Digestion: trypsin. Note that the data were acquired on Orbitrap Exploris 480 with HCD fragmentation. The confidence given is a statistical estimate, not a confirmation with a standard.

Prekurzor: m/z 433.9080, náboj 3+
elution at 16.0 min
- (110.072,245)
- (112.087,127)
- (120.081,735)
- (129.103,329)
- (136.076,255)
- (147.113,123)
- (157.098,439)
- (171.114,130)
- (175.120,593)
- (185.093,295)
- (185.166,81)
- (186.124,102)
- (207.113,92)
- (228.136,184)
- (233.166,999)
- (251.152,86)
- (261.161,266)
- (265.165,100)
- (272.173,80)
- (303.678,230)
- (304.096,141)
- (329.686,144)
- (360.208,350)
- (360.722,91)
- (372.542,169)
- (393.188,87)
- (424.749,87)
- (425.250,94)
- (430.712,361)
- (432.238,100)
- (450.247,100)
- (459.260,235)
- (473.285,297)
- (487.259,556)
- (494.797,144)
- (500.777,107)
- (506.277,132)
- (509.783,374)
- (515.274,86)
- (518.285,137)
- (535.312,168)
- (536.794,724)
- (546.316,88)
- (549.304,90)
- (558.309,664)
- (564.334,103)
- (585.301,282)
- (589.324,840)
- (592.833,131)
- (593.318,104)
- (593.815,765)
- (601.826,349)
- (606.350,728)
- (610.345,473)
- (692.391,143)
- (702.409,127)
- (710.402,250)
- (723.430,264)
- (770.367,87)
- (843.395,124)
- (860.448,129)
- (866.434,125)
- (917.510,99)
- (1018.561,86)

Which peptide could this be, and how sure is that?
INVLSDETRPR (99%)

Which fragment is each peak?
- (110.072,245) [none]
- (112.087,127) [imm R-NH3]
- (120.081,735) [none]
- (129.103,329) [none]
- (136.076,255) [none]
- (147.113,123) [none]
- (157.098,439) [none]
- (171.114,130) [none]
- (175.120,593) [y_1]
- (185.093,295) [none]
- (185.166,81) [none]
- (186.124,102) [none]
- (207.113,92) [none]
- (228.136,184) [b_2]
- (233.166,999) [none]
- (251.152,86) [none]
- (261.161,266) [none]
- (265.165,100) [y_4++]
- (272.173,80) [y_2]
- (303.678,230) [none]
- (304.096,141) [none]
- (329.686,144) [y_5++]
- (360.208,350) [none]
- (360.722,91) [none]
- (372.542,169) [none]
- (393.188,87) [none]
- (424.749,87) [none]
- (425.250,94) [none]
- (430.712,361) [y_7++]
- (432.238,100) [none]
- (450.247,100) [none]
- (459.260,235) [none]
- (473.285,297) [none]
- (487.259,556) [y_8++]
- (494.797,144) [none]
- (500.777,107) [none]
- (506.277,132) [none]
- (509.783,374) [none]
- (515.274,86) [none]
- (518.285,137) [none]
- (535.312,168) [none]
- (536.794,724) [y_9++]
- (546.316,88) [none]
- (549.304,90) [none]
- (558.309,664) [none]
- (564.334,103) [none]
- (585.301,282) [y_10-NH3++]
- (589.324,840) [none]
- (592.833,131) [none]
- (593.318,104) [none]
- (593.815,765) [y_10++]
- (601.826,349) [none]
- (606.350,728) [none]
- (610.345,473) [none]
- (692.391,143) [none]
- (702.409,127) [none]
- (710.402,250) [none]
- (723.430,264) [none]
- (770.367,87) [none]
- (843.395,124) [y_7-NH3]
- (860.448,129) [none]
- (866.434,125) [none]
- (917.510,99) [none]
- (1018.561,86) [none]

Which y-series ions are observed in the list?
y1, y2, y4, y5, y7, y8, y9 and y10.

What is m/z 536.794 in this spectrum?
That's y_9++ at m/z 536.794, in other words the last 9 residues (VLSDETRPR), charge 2+.

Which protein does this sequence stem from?
Putative methylthioribose-1-phosphate isomerase (aIF-2B I, Q6LWT8, Methanococcus maripaludis), residues 170 to 180.